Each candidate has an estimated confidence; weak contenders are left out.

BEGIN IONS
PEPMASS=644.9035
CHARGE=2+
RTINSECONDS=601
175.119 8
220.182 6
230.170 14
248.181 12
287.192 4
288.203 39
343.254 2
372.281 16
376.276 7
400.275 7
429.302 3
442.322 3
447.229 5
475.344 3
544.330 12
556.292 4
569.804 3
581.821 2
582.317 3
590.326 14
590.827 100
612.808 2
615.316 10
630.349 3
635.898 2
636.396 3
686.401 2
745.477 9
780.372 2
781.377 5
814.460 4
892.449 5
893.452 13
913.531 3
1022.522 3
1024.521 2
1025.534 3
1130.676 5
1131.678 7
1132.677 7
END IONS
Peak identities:
376.28  y1
475.34  y2
745.48  y5
429.30  b2
544.33  b3
686.40  b5
814.46  b6
913.53  b7
635.90  prec-H2O^2+
636.40  prec-NH3^2+
230.17  cleaved tag
Putative IDs:
1) K[TMT6plex]ADAAQVK[TMT6plex] (prob. 65%)
2) none of these (prob. 35%)
Neutral mass: 1287.792 Da

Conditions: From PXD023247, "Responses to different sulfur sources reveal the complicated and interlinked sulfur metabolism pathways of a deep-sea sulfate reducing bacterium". This one is from Oceanidesulfovibrio marinus. Sample conditions: run type: fraction series; strain: CS1; material: cells. The sample was digested using trypsin. The peptide ions were fragmented by HCD; the mass spectrometer was Q Exactive Plus.